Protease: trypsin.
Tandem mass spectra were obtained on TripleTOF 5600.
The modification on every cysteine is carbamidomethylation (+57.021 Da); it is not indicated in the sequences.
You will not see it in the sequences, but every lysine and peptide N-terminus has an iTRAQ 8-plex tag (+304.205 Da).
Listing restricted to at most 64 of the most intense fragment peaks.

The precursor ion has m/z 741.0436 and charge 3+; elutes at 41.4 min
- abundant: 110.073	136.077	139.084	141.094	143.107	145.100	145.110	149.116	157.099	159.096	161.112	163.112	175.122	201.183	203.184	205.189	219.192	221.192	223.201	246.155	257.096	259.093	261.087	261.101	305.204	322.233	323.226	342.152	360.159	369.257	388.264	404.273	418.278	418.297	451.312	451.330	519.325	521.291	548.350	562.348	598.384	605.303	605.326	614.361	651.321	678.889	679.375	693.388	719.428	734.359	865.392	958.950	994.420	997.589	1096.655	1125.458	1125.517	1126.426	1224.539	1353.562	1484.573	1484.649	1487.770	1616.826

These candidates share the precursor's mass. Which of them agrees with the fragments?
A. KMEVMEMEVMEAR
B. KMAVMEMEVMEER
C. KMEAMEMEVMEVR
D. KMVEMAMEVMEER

A
How many b and y ions does each candidate match? 17 for A, 4 for B, 6 for C and 8 for D.

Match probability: 99%
Labelled peaks: 246.155: y2; 997.589: b3; 175.122: y1; 994.420: y8; 865.392: y7; 1224.539: y10; 1125.458: y9; 1616.826: b8; 605.303: y5; 1353.562: y11; 369.257: b1²⁺; 734.359: y6; 360.159: MEV internal; 1484.649: y12; 614.361: b5²⁺; 1487.770: b7; 1096.655: b4; 678.889: b6²⁺